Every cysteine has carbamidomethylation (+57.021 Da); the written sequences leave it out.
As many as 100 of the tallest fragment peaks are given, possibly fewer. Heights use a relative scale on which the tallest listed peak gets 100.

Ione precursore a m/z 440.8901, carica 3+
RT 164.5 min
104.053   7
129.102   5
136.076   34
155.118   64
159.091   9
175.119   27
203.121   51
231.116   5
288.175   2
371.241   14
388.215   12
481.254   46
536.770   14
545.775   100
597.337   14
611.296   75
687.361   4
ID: VMEWAEMLRR
Probability: 0.99
Mods: none
Formula: C57H93N17O15S2
Backbone bonds with an ion: 6 of 9
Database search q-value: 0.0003
Protein: Dipeptide ABC transporter-periplasmic binding protein (dppA-I, Q88PG8)
Location: 420-429
Neutral mass: 1319.648 Da
Stretches of unproven order: A5-E6, M7-R9
Marked peaks:
| m/z | ion |
|---|---|
| 545.775 | y8++ |
| 611.296 | y9++ |
| 203.121 | a2 |
| 481.254 | y7++ |
| 175.119 | y1 |
| 536.770 | y8-H2O++ |
| 388.215 | y6++ |
| 159.091 | imm. W |
| 104.053 | imm. M |
| 231.116 | b2 |
| 687.361 | y5-NH3 |
| 288.175 | y4++ |

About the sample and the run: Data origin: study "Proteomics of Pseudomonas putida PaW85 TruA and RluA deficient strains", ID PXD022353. Derived from Pseudomonas putida KT2440. Conditions of this sample: strain: PaW85 (KT2440 isogenic); material: whole cells; genotype: truA deletion; medium: M9 glucose + casamino acids; time: mid-log phase. Digest: trypsin. Acquired on LTQ Orbitrap XL.